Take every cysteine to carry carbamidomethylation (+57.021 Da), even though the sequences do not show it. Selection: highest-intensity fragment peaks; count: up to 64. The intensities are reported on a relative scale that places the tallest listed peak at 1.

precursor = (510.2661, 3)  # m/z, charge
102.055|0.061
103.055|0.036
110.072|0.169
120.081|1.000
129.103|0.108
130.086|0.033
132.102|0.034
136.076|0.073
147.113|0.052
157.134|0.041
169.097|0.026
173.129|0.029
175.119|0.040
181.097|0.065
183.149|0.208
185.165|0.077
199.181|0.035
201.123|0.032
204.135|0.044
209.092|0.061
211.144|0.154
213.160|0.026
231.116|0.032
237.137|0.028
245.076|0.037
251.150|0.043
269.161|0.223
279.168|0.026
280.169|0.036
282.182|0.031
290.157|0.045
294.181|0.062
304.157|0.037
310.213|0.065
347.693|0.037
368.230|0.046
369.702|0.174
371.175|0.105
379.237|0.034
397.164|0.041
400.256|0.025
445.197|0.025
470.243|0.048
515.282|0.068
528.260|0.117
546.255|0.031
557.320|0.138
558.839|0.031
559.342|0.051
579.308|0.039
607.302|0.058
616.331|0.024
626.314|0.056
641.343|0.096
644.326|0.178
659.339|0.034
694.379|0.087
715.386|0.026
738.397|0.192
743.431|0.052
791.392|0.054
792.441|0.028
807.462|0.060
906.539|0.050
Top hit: KATVDEFPLCVHL
Certainty: 99%
Mass error: +0.6 ppm | Measured neutral mass: 1527.776 Da | Cleavage: one end was not made by the enzyme
Peaks accounted for:
102.055|0.061 [imm(E)]
103.055|0.036 [?]
110.072|0.169 [imm(H)]
120.081|1.000 [imm(F)]
129.103|0.108 [?]
130.086|0.033 [?]
132.102|0.034 [y1]
136.076|0.073 [?]
147.113|0.052 [?]
157.134|0.041 [?]
169.097|0.026 [?]
173.129|0.029 [internal TV-CO]
175.119|0.040 [?]
181.097|0.065 [?]
183.149|0.208 [internal PL-CO]
185.165|0.077 [?]
199.181|0.035 [?]
201.123|0.032 [internal TV]
204.135|0.044 [?]
209.092|0.061 [?]
211.144|0.154 [internal PL]
213.160|0.026 [?]
231.116|0.032 [?]
237.137|0.028 [internal VH]
245.076|0.037 [internal DE]
251.150|0.043 [y2-H2O]
269.161|0.223 [y2]
279.168|0.026 [?]
280.169|0.036 [?]
282.182|0.031 [?]
290.157|0.045 [?]
294.181|0.062 [?]
304.157|0.037 [?]
310.213|0.065 [?]
347.693|0.037 [?]
368.230|0.046 [y3]
369.702|0.174 [y6++]
371.175|0.105 [internal PLC]
379.237|0.034 [?]
397.164|0.041 [internal CVH]
400.256|0.025 [b4]
445.197|0.025 [internal TVDE]
470.243|0.048 [internal PLCV]
515.282|0.068 [b5]
528.260|0.117 [y4]
546.255|0.031 [?]
557.320|0.138 [?]
558.839|0.031 [?]
559.342|0.051 [?]
579.308|0.039 [?]
607.302|0.058 [internal PLCVH]
616.331|0.024 [a6]
626.314|0.056 [b6-H2O]
641.343|0.096 [y5]
644.326|0.178 [b6]
659.339|0.034 [?]
694.379|0.087 [?]
715.386|0.026 [?]
738.397|0.192 [y6]
743.431|0.052 [?]
791.392|0.054 [b7]
792.441|0.028 [?]
807.462|0.060 [?]
906.539|0.050 [?]

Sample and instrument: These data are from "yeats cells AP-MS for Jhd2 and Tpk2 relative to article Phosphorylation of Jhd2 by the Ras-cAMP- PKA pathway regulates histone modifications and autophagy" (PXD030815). The sample was obtained from Saccharomyces cerevisiae. The study asks how glucose availability, via the Ras-cAMP-PKA pathway, regulates histone H3K4 trimethylation through phosphorylation of the demethylase Jhd2 by the PKA subunit Tpk2. Affinity purification-mass spectrometry of tagged Jhd2 and Tpk2 from yeast was used to find interacting proteins and to map Jhd2 phosphorylation sites (S321, S340). Sample details: material: affinity-purified protein complexes from cell lysate; medium: YPD rich medium; time: grown to OD600 1.0; extract: anti-FLAG or IgG bead affinity purification, on-bead trypsin digest. Proteins were subjected to digestion with trypsin. Precursors were fragmented using HCD; instrument: Q Exactive HF.